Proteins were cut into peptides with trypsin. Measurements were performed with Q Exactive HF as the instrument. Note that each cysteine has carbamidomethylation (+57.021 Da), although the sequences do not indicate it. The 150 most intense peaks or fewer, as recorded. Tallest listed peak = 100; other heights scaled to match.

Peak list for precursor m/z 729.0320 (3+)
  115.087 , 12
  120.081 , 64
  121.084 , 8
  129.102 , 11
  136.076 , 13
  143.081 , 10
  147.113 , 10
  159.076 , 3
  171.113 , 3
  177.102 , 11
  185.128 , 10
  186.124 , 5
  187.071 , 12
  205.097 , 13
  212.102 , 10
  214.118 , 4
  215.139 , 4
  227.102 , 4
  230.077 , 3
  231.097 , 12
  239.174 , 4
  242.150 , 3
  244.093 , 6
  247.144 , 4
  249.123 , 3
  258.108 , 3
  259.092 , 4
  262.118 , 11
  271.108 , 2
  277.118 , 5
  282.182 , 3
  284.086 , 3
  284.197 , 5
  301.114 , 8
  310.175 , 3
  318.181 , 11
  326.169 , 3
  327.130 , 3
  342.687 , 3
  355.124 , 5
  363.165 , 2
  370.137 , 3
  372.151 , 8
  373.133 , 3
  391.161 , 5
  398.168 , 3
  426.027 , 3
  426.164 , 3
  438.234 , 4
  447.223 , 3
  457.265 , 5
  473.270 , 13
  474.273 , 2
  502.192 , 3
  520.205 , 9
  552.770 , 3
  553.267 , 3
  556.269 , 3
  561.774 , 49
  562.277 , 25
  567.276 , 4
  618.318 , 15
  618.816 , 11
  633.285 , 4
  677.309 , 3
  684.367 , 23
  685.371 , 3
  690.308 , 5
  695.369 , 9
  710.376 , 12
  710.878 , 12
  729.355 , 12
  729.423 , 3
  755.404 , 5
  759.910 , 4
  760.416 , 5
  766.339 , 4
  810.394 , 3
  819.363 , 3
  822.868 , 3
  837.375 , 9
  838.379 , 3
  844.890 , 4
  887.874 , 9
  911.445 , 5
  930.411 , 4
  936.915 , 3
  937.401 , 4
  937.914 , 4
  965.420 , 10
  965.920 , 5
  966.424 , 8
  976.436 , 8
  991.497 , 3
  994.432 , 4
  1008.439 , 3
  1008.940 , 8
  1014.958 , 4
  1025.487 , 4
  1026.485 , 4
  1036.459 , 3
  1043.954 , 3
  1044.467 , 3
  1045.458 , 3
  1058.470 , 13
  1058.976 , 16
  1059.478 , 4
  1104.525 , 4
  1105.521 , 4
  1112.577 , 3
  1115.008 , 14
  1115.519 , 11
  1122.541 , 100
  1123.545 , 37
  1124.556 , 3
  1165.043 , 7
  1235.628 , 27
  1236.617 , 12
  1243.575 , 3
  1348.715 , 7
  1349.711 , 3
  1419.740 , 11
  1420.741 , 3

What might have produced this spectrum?
FGGEEFVAILPNTDKEGAYK
Probability: 99%

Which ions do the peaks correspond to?
ion	m/z
immonium F	120.081
immonium F 13C	121.084
y1-H2O	129.102
immonium Y	136.076
y1	147.113
internal-GE-CO	159.076
internal-VA	171.113
a2	177.102
internal-AI	185.128
internal-GE	187.071
b2	205.097
internal-PN	212.102
internal-EE-CO	231.097
internal-GGE	244.093
internal-FV	247.144
internal-EF-CO	249.123
internal-EGA	258.108
internal-EE	259.092
b3	262.118
internal-EF	277.118
internal-VAI	284.197
y2	310.175
internal-FVA	318.181
a4	363.165
internal-GGEE	373.133
b4	391.161
y4	438.234
y8-H2O++	447.223
b5-H2O	502.192
b5	520.205
y10-H2O++	552.770
y10-H2O++ 13C	553.267
internal-PNTDK	556.269
y10++	561.774
y10++ 13C	562.277
y5	567.276
y11++	618.318
y11++ 13C	618.816
y6	695.369
y13++	710.376
y13++ 13C	710.878
y14++	759.910
y14++ 13C	760.416
b7	766.339
y7	810.394
b8-H2O	819.363
b8	837.375
b8 13C	838.379
y8	911.445
y9	1025.487
y9 13C	1026.485
y10-H2O	1104.525
y10-NH3	1105.521
y10	1122.541
y10 13C	1123.545
y10 13C2	1124.556
y11	1235.628
y12	1348.715
y12 13C	1349.711
y13	1419.740
y13 13C	1420.741

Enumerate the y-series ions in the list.
y1, y2, y4, y5, y6, y7, y8, y9, y10, y11, y12, y13 and y14.

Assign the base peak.
For m/z 1122.541, the assignment is y10: the last 10 residues (PNTDKEGAYK), charge 1+.